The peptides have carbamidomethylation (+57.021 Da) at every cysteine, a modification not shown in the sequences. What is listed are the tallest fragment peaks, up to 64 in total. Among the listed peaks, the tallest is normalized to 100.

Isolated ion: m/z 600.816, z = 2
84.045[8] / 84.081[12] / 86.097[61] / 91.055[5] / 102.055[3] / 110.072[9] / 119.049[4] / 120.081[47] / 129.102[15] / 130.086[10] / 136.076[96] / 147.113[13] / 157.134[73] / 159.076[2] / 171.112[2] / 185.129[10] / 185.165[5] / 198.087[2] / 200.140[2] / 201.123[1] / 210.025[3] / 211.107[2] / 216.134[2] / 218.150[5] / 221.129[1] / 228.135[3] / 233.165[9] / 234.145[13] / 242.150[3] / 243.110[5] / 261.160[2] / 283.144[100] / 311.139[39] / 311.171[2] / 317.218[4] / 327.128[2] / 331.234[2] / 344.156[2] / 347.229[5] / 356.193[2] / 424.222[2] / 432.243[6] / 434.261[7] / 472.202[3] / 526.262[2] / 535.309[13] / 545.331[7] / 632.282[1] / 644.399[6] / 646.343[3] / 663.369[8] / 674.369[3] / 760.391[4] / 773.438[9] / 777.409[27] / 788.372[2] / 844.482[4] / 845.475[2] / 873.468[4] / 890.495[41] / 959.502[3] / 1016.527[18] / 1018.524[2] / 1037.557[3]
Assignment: YFLNQTSLSK
Estimated confidence: firm
Modifications: none
Elemental formula: C55H85N13O17
Monoisotopic mass: 1199.6186 Da
Explained intensity: 73%
Backbone bonds with an ion: 9 of 9
Organism: Helicobacter pylori
Observed mass: 1199.617 Da
Order not shown by the fragments: none
Assigned peaks:
84.045[8] [imm Q-NH3] / 84.081[12] [imm K-NH3] / 86.097[61] [imm L/I] / 91.055[5] [?] / 102.055[3] [?] / 110.072[9] [?] / 119.049[4] [?] / 120.081[47] [imm F] / 129.102[15] [y1-H2O] / 130.086[10] [y1-NH3] / 136.076[96] [imm Y] / 147.113[13] [y1] / 157.134[73] [?] / 159.076[2] [?] / 171.112[2] [?] / 185.129[10] [?] / 185.165[5] [?] / 198.087[2] [?] / 200.140[2] [internal LN-CO] / 201.123[1] [internal SL] / 210.025[3] [?] / 211.107[2] [?] / 216.134[2] [y2-H2O] / 218.150[5] [?] / 221.129[1] [?] / 228.135[3] [internal LN] / 233.165[9] [internal FL-CO] / 234.145[13] [y2] / 242.150[3] [?] / 243.110[5] [internal NQ] / 261.160[2] [internal FL] / 283.144[100] [a2] / 311.139[39] [b2] / 311.171[2] [?] / 317.218[4] [?] / 327.128[2] [?] / 331.234[2] [?] / 344.156[2] [internal NQT] / 347.229[5] [y3] / 356.193[2] [internal LNQ] / 424.222[2] [b3] / 432.243[6] [?] / 434.261[7] [y4] / 472.202[3] [?] / 526.262[2] [?] / 535.309[13] [y5] / 545.331[7] [?] / 632.282[1] [?] / 644.399[6] [?] / 646.343[3] [y6-NH3] / 663.369[8] [y6] / 674.369[3] [?] / 760.391[4] [y7-NH3] / 773.438[9] [?] / 777.409[27] [y7] / 788.372[2] [?] / 844.482[4] [?] / 845.475[2] [?] / 873.468[4] [y8-NH3] / 890.495[41] [y8] / 959.502[3] [?] / 1016.527[18] [?] / 1018.524[2] [?] / 1037.557[3] [y9]

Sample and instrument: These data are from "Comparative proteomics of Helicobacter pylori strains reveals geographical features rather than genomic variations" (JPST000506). Proteins were subjected to digestion with trypsin.